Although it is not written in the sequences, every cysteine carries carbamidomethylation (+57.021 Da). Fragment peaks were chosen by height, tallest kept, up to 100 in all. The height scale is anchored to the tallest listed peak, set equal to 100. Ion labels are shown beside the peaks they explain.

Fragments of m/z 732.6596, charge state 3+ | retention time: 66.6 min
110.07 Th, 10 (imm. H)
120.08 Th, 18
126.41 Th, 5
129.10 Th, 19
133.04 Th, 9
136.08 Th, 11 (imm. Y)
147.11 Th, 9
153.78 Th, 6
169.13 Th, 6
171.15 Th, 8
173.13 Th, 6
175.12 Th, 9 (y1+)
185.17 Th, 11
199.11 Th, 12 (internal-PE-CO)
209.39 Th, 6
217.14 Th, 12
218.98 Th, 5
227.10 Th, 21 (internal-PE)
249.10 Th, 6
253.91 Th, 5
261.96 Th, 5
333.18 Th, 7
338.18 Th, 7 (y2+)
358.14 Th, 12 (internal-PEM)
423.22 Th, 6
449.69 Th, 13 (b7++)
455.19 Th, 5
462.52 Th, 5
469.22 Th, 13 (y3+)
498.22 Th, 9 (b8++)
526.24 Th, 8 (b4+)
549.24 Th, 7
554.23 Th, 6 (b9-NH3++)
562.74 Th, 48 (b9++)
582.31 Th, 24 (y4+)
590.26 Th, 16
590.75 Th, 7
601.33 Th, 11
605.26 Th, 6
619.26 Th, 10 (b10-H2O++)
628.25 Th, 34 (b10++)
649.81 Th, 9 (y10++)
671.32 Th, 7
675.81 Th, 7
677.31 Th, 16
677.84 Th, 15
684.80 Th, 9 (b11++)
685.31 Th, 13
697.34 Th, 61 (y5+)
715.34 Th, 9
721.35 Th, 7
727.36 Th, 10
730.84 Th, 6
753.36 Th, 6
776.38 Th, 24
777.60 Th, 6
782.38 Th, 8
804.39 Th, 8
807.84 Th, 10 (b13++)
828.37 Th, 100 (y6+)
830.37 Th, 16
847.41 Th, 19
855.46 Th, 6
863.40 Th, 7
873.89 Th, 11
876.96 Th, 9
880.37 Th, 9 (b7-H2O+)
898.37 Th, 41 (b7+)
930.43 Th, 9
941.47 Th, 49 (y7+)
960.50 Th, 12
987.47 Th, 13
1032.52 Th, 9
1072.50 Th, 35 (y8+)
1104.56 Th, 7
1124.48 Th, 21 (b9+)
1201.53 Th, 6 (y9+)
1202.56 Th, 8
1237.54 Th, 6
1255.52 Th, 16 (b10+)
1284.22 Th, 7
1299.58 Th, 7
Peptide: MKEHQEDPEMLMDLMYR 99%
PTMs: none
Theoretical neutral mass: 2194.9520 Da
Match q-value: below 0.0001

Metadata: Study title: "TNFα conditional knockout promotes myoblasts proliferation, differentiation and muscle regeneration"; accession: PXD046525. The sample comes from Mus musculus. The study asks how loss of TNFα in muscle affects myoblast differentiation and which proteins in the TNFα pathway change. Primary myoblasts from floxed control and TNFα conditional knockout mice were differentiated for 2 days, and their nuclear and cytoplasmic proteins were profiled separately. Conditions of this sample: material: primary myoblasts; genotype: floxed control (Tnf flox); time: 2 days differentiation; extract: nuclear protein fraction. Protein digestion was performed with trypsin. Which instrument and fragmentation? Orbitrap Exploris 480 and HCD.